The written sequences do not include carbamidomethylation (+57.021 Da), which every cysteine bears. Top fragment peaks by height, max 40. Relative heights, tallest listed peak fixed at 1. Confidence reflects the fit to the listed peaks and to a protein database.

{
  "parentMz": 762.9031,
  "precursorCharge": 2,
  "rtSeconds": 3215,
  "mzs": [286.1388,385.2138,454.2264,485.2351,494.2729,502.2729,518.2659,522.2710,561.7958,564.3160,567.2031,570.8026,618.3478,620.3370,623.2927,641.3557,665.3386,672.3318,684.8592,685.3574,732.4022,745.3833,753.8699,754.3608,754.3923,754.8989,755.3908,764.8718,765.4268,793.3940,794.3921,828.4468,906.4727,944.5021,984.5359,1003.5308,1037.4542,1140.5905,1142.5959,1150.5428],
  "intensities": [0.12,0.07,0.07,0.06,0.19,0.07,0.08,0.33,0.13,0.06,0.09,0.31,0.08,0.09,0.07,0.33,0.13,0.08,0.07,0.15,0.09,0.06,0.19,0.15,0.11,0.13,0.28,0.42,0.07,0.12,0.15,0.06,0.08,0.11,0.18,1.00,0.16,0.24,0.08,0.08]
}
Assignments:
mz,ion
518.2659,y4
665.3386,y5 +F
793.3940,y6 +Q
906.4727,y7 +L
1003.5308,y8 +P
502.2729,y8++
1140.5905,y9 +H
570.8026,y9++
620.3370,y10++ +V
684.8592,y11++ +E
286.1388,b3 +GVE
385.2138,b4 +V
522.2710,b5 +H
732.4022,b7 +PL
561.7958,y9-H2O++
494.2729,a5
754.3923,precursor-NH3++
754.8989,precursor-NH3++ isotope
Top hit: GVEVHPLQFQTNR
Confidence: firm
Formula: C67H105N21O20
Intensity explained: 53%
Residues the ladder does not order: G1-V2, Q10-R13

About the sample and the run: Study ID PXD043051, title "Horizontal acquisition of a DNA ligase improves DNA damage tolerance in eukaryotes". Source organism: Adineta vaga. Recorded for this sample: material: whole animal soluble protein extract. Proteolysis: trypsin. The instrument used was timsTOF Pro.